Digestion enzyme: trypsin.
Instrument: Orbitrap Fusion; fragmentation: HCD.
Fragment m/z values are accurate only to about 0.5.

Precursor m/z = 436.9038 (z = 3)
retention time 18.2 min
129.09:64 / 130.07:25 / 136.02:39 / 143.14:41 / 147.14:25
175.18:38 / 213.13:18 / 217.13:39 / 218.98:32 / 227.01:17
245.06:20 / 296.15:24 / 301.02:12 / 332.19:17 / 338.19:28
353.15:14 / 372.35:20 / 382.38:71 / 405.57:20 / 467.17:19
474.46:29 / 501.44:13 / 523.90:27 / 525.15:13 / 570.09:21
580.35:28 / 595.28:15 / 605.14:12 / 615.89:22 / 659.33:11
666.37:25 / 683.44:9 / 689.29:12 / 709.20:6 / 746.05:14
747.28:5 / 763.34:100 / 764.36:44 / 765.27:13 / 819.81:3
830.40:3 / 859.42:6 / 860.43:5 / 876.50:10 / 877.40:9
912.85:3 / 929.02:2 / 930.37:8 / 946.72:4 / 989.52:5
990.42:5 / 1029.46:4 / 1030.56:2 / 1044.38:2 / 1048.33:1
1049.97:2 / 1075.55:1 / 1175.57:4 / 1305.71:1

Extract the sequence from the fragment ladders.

At charge 3+, a precursor m/z of 436.9038 gives a neutral mass of 1307.690 Da.

Here is the y series, read from the C-terminus and starting from water plus a proton (19.018):
y1 175.18: +156.16 = R
y2 338.19: +163.01 = Y
y3 467.17: +128.98 = E
y4 595.28: +128.11 = K/Q
y5 666.37: +71.09 = A
y6 763.34: +96.97 = P
y7 876.50: +113.16 = L/I
y8 989.52: +113.02 = L/I
Delta mass, final y ion to intact peptide (MH+): 319.18 = possibly R + Y (order not shown)

That gives [319.18 Da]LLPA(K/Q)EYR; these steps do not settle the rest. L is written for L/I.

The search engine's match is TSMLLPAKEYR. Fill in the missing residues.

The gap of 319.18 is TSM, calculated 319.120.
Peptide mass: 1307.691 Da (calculated).

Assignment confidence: 0.99
Fragment assignments: 175.18 (y1+), 338.19 (y2+), 467.17 (y3+), 595.28 (y4+), 666.37 (y5+), 763.34 (y6+), 382.38 (y6++), 876.50 (y7+), 989.52 (y8+), 859.42 (y7-NH3+), 217.13 (b4++ or y5-H2O+++), 136.02 (imm(Y)), 764.36 (y6+ M+1)